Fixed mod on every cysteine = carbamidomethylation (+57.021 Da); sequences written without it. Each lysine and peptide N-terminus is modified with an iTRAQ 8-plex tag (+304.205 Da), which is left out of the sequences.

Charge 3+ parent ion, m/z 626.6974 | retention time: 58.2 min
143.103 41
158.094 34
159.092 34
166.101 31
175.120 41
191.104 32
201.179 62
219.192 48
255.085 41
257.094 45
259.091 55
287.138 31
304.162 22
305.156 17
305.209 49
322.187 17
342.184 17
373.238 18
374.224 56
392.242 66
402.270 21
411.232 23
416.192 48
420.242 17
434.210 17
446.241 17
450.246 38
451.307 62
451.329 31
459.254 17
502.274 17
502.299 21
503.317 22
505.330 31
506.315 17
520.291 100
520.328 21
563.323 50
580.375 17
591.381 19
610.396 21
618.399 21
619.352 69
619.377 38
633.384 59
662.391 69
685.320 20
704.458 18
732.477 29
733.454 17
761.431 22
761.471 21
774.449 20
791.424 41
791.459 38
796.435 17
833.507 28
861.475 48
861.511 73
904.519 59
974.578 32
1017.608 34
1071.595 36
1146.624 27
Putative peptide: SQVLELLEVIQFR
Match confidence: very high
Close rivals: -
Modified residues: only the fixed ones; Formula: C79[13C]7H144N21[15N]O24; Explained intensity: 29%; Cleavages seen: 9 of 12; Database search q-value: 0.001; Observed mass: 1877.070 Da; Stretches of unproven order: Q2-V3, L4-E5, L7-E8
Marked peaks:
143.103 41 unassigned
158.094 34 y_1-NH3
159.092 34 unassigned
166.101 31 unassigned
175.120 41 y_1
191.104 32 unassigned
201.179 62 unassigned
219.192 48 unassigned
255.085 41 unassigned
257.094 45 unassigned
259.091 55 unassigned
287.138 31 unassigned
304.162 22 unassigned
305.156 17 y_2-NH3
305.209 49 unassigned
322.187 17 y_2
342.184 17 unassigned
373.238 18 unassigned
374.224 56 unassigned
392.242 66 b_1
402.270 21 unassigned
411.232 23 unassigned
416.192 48 unassigned
420.242 17 unassigned
434.210 17 unassigned
446.241 17 unassigned
450.246 38 y_3
451.307 62 unassigned
451.329 31 unassigned
459.254 17 unassigned
502.274 17 unassigned
502.299 21 b_2-H2O
503.317 22 unassigned
505.330 31 unassigned
506.315 17 unassigned
520.291 100 unassigned
520.328 21 unassigned
563.323 50 y_4
580.375 17 unassigned
591.381 19 a_3
610.396 21 unassigned
618.399 21 unassigned
619.352 69 unassigned
619.377 38 b_3
633.384 59 unassigned
662.391 69 y_5
685.320 20 unassigned
704.458 18 unassigned
732.477 29 unassigned
733.454 17 unassigned
761.431 22 unassigned
761.471 21 unassigned
774.449 20 unassigned
791.424 41 unassigned
791.459 38 unassigned
796.435 17 unassigned
833.507 28 a_5
861.475 48 unassigned
861.511 73 b_5
904.519 59 y_7
974.578 32 b_6
1017.608 34 y_8
1071.595 36 unassigned
1146.624 27 unassigned

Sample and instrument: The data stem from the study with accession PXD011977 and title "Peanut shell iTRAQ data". Organism: Arachis hypogaea. Experimental condition: run type: fraction series; material: shell; extract: high-pH reversed-phase peptide fraction; itraq channels: mixed treatment conditions. Protease used: trypsin. Instrument of acquisition: TripleTOF 5600.